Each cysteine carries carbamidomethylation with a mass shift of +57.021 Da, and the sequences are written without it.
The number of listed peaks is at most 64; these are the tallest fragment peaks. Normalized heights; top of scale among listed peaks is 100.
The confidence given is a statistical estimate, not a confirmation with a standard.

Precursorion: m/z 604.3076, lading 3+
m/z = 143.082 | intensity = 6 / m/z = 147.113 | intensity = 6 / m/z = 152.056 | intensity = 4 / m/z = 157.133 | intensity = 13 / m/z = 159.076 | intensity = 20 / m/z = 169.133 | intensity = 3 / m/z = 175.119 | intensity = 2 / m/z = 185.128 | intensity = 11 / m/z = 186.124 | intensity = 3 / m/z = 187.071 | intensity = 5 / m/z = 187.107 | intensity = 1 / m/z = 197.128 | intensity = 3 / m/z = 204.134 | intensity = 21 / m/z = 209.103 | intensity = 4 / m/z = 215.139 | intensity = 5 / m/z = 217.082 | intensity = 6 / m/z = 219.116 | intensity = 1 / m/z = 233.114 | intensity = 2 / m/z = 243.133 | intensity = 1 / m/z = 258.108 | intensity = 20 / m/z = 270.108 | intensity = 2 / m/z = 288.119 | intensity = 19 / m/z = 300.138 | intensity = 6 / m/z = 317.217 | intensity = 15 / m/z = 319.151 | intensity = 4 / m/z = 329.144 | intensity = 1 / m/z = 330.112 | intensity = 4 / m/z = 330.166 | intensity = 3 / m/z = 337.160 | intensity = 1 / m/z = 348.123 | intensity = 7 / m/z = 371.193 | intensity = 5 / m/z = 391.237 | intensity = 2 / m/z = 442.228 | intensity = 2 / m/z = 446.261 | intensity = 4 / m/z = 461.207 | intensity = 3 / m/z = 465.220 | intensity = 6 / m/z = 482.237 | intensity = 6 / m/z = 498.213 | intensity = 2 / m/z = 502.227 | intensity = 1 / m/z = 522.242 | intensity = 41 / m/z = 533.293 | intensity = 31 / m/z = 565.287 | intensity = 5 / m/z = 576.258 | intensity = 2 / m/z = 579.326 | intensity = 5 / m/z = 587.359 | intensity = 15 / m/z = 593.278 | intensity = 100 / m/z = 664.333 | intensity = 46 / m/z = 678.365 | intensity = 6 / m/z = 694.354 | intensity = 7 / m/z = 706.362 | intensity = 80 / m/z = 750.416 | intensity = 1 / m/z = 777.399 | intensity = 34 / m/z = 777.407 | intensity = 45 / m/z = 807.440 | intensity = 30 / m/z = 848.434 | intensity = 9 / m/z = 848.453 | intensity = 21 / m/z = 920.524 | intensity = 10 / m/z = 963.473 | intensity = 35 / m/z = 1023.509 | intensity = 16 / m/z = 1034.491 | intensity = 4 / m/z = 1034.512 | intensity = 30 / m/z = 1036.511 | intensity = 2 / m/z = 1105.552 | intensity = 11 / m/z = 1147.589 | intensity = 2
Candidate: HAQQGAIAADALMSEIGK [confident]
Modifications: none | Elemental formula: C76H127N23O26S | Monoisotopic mass: 1809.9043 Da | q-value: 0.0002 | Organism: Caenorhabditis elegans | Neutral mass: 1809.901 Da
Ion assignments:
- b6, 593.278
- b7, 706.362
- y6, 664.333
- b5, 522.242
- b8, 777.399
- y5, 533.293
- y8, 848.453
- y2, 204.134
- int AD-CO, 159.076
- int AAD, 258.108
- y3, 317.217
- int AI-CO, 157.133
- int AI, 185.128
- y11, 1105.552
- b9, 848.434
- int MSE, 348.123
- y1, 147.113
- int SE, 217.082
- int AA, 143.082
- a7, 678.365
- b10++, 482.237
- b4, 465.220
- b12-H2O++, 565.287
- int IAAD, 371.193
- int AD, 187.071
- int EI-CO, 215.139
- b2, 209.103
- y4, 446.261
- int MSE-H2O, 330.112
- b3-H2O, 319.151
- int SEI, 330.166
- y2-H2O, 186.124
- int LMSE, 461.207
- b4++, 233.114
- b12, 1147.589
- int EI, 243.133
- b3, 337.160
- int AADA, 329.144
- y2-NH3, 187.107

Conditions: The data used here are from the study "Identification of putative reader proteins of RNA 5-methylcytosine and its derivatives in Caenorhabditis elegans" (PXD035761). Origin (species): Caenorhabditis elegans. Recorded for this sample: material: whole worm lysate, RNA bait pulldown; time: gravid adult; medium: NGM plates with E. coli HB101. The sample was digested using trypsin. Mass spectrometer used: Q Exactive. Multiply charged fragments may be listed at their singly charged m/z, since the data were charge-deconvoluted.